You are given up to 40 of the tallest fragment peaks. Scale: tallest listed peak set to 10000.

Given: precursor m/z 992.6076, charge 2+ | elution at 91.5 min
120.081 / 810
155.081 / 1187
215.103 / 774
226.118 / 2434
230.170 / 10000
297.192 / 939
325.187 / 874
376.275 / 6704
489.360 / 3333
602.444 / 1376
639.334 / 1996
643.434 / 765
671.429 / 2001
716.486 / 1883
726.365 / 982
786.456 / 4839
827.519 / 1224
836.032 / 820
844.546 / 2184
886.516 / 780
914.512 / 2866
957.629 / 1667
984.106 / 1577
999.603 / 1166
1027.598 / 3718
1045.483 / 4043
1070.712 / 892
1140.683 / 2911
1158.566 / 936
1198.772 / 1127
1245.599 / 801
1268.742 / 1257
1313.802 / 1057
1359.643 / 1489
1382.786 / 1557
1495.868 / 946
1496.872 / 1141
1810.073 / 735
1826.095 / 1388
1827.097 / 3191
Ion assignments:
- 376.275: y1
- 489.360: y2
- 602.444: y3
- 716.486: y4
- 844.546: y5
- 957.629: y6
- 1070.712: y7
- 1198.772: y8
- 1313.802: y9
- 836.032: y10++
- 215.103: b2
- 671.429: b4
- 786.456: b5
- 914.512: b6
- 1027.598: b7
- 1140.683: b8
- 1268.742: b9
- 1382.786: b10
- 1495.868: b11
- 827.519: y5-NH3
- 643.434: a4
- 886.516: a6
- 999.603: a7
- 984.106: precursor-NH3++
- 230.170: intact tag
- 1496.872: b11 M+1
Likeliest peptide: [Acetyl]-ATVK[TMT6plex]DQLIQNLLK[TMT6plex] 0.99
Modifications: acetylation on the N-terminus, a TMT 6/10/11-plex tag on K4 and a TMT 6/10/11-plex tag on K13; Chemical formula: C84[13C]8H160N20[15N]2O25; Precursor mass error: -6.4 ppm; Backbone bonds with an ion: 11 of 12; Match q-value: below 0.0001; From protein: L-lactate dehydrogenase (LDHA, A0A9L0S7B8); Location: 96-108; Residues the ladder does not order: A1-T2

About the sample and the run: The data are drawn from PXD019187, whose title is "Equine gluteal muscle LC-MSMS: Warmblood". This one is from Equus caballus. Experimental condition: strain: Warmblood; material: gluteus medius muscle; mixed groups: myofibrillar myopathy and control horses in one TMT10 set; extract: RIPA buffer protein extract, tryptic peptides. The proteins underwent trypsin digestion. Recorded on Q Exactive HF.